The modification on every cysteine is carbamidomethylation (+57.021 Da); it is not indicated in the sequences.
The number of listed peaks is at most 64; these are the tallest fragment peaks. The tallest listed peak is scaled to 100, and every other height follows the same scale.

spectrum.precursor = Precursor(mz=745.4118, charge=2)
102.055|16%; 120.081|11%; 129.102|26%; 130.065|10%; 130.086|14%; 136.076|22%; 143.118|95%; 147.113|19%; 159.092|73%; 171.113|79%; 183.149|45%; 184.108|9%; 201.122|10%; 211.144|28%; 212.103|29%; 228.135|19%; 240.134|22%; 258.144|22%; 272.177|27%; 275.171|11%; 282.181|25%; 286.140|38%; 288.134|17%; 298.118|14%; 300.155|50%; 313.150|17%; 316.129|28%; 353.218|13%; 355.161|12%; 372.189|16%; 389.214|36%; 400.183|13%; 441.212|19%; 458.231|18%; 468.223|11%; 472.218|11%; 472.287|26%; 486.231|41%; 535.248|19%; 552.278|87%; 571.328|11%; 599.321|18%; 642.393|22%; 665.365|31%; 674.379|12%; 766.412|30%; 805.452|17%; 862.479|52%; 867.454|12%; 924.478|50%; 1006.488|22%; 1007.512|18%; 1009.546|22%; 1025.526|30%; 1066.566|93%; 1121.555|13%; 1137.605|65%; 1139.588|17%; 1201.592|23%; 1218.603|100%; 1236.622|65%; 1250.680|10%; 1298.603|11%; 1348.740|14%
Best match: AAPLAGFGYGLPISR, confident
Elemental formula: C70H108N18O18 | Calculated mass: 1488.8089 Da | Mass error: +0.1 ppm | Bonds covered: 9 of 14 | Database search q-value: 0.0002 | From protein: [Pyruvate dehydrogenase (acetyl-transferring)] kinase isozyme 3, mitochondrial (Pdk3, Q922H2) | Position in protein: 318-332 | Protein's organism: Mus musculus | Neutral mass: 1488.809 Da
Annotated peaks: 120.081 = Imm-F, 136.076 = Imm-Y, 240.134 = b3, 282.181 = internal-APL, 353.218 = b4, 472.287 = y4, 642.393 = y6, 665.365 = y13-H2O²⁺, 674.379 = y13²⁺, 805.452 = y7, 862.479 = y8, 1009.546 = y9, 1066.566 = y10, 1137.605 = y11, 1250.680 = y12

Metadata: Organism of origin: Mus musculus. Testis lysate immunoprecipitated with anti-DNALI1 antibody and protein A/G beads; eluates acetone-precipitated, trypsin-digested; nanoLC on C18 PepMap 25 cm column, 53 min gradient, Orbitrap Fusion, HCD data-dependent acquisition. Recorded for this sample: material: testis; genotype: wild type; treatment: anti-DNALI1 immunoprecipitation; extract: anti-DNALI1 immunoprecipitate; method: Orbitrap Fusion HCD DDA. Protein cleavage by trypsin. The peak lists were processed by MaxQuant, which moves fragments of known charge to their 1+ m/z.